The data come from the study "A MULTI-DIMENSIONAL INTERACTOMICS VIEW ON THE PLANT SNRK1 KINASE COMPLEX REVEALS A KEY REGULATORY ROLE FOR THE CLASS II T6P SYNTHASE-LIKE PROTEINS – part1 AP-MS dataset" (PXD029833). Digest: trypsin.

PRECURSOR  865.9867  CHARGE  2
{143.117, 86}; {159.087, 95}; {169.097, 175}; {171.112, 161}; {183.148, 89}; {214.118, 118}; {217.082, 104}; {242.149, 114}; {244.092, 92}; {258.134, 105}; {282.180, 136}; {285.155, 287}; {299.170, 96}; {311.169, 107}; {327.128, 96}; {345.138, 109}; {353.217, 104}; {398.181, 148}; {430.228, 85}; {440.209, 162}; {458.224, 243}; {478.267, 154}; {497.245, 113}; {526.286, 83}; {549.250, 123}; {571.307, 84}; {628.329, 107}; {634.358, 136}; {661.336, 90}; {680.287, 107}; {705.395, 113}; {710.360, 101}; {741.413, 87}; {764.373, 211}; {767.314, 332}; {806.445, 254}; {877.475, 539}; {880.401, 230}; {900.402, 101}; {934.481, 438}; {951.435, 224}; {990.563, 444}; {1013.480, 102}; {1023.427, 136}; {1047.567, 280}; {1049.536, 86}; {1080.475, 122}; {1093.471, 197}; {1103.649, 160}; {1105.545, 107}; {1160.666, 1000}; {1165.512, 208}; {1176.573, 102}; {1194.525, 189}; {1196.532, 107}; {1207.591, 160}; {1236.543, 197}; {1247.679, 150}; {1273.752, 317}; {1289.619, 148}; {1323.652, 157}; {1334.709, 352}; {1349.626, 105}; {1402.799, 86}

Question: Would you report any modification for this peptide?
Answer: None to report.

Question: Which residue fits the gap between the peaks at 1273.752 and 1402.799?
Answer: The observed gap, 129.047, agrees with the residue mass of glutamate (E), 129.043.

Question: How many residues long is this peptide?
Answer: 18 amino acid residues.

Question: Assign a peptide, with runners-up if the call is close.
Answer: IGASEIGLLATAGVTMVK
Match probability: 99%
Other candidates: n/a

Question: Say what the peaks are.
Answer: y_12 = 1160.666 | y_9 = 877.475 | y_10 = 990.563 | y_13 = 1273.752 | y_8 = 806.445 | b_5 = 458.224 | b_5-H2O = 440.209 | b_2 = 171.112 | y_11 = 1103.649 | y_4 = 478.267 | y_6 = 634.358 | b_3 = 242.149 | y_7 = 705.395 | internal GASE = 345.138 | b_7 = 628.329 | b_4-H2O = 311.169 | b_8 = 741.413 | y_14 = 1402.799 | a_2 = 143.117 | a_5 = 430.228 | b_6 = 571.307
Probable second peptide in the scan: AVNISSLLGISTDTVNK/2 at m/z 866.48, with b_3 = 285.155 | y_7 = 764.373 | y_9 = 934.481 | y_10 = 1047.567 | y_12 = 1247.679 | y_13 = 1334.709